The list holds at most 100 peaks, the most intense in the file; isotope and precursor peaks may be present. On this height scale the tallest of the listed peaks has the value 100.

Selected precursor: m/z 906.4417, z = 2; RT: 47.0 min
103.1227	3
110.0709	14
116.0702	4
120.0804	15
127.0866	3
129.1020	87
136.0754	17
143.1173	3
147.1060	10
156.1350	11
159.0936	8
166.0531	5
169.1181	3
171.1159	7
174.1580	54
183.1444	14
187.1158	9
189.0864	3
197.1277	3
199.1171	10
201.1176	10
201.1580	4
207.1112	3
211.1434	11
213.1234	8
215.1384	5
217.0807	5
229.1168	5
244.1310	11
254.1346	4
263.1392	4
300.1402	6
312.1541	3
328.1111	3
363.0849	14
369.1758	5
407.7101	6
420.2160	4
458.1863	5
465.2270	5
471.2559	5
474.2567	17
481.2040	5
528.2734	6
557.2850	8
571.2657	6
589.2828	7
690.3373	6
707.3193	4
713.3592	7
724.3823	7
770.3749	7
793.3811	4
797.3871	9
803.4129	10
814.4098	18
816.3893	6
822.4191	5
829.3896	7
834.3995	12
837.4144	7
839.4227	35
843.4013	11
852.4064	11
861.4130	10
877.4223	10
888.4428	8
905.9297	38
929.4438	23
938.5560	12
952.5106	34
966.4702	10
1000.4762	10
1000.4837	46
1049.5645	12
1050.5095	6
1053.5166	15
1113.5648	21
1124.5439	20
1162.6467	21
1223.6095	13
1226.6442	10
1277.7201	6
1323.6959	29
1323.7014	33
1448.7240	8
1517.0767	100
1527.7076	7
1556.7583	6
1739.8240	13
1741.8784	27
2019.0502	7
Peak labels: y4 at 474.2567, y6 at 690.3373, y8 at 966.4702, y9 at 1053.5166, y10 at 1124.5439, b2 at 217.0807, b6 at 589.2828, b12 at 1223.6095, y1-H2O at 129.1020, b5-H2O at 458.1863, b6-H2O at 571.2657, a2 at 189.0864, imm(Y) at 136.0754
Best candidate: DTTGTLVASLYTDPETK
How sure: 85%
Molecular formula: C78H126N18O31
Precursor error: -8.2 ppm
Matched intensity: 18%
Backbone bonds with an ion: 8 of 16
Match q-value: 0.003
Residues the ladder does not order: D1-T2, T3-L6, L10-Y11, P14-K17

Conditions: The peptides result from digestion with trypsin.